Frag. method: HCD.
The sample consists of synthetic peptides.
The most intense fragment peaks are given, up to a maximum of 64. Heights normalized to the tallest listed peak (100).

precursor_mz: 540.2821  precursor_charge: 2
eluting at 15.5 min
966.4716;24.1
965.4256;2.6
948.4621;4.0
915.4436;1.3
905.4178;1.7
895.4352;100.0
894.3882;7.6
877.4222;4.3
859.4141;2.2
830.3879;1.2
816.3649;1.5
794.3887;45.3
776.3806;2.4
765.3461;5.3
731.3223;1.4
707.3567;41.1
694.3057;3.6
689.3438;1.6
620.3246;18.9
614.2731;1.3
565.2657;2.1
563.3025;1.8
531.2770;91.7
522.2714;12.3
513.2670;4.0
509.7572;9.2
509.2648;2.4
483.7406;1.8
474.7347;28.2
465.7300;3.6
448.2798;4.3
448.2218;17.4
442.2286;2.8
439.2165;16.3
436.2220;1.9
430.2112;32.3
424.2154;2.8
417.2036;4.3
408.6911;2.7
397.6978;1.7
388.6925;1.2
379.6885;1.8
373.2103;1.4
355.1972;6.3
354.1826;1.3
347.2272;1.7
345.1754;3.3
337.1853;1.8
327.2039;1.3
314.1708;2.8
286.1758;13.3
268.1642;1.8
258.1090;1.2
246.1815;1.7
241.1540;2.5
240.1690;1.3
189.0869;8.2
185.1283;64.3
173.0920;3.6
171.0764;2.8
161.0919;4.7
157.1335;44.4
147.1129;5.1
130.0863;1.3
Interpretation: LATSSGDTTVK [0.99]
Modifications: none
Mass error: -0.9 ppm
Intensity explained: 83%
Backbone bonds with an ion: 10 of 10
Observed mass: 1078.550 Da
Order not fixed by the main ion series: none
Ion assignments: y1-NH3+ (130.0863), y1+ (147.1129), a2+ (157.1335), internal TS-CO (161.0919), internal TS-H2O (171.0764), internal AT (173.0920), b2+ (185.1283), internal TS (189.0869), y2+ (246.1815), b3-H2O+ (268.1642), b3+ (286.1758), y7-H2O++ (345.1754), y3+ (347.2272), y7++ (354.1826), b4-H2O+ (355.1972), b4+ (373.2103), y8-H2O++ (388.6925), y8++ (397.6978), y9-H2O++ (439.2165), b5-H2O+ (442.2286), y9++ (448.2218), y4+ (448.2798), y10-H2O++ (474.7347), y10++ (483.7406), precursor-H2O++ (531.2770), y5+ (563.3025), b7-H2O+ (614.2731), y6+ (620.3246), y7-H2O+ (689.3438), y7+ (707.3567), y8-H2O+ (776.3806), y8+ (794.3887), y9-H2O+ (877.4222), y9+ (895.4352), b10-H2O+ (915.4436), y10-H2O+ (948.4621), y10+ (966.4716)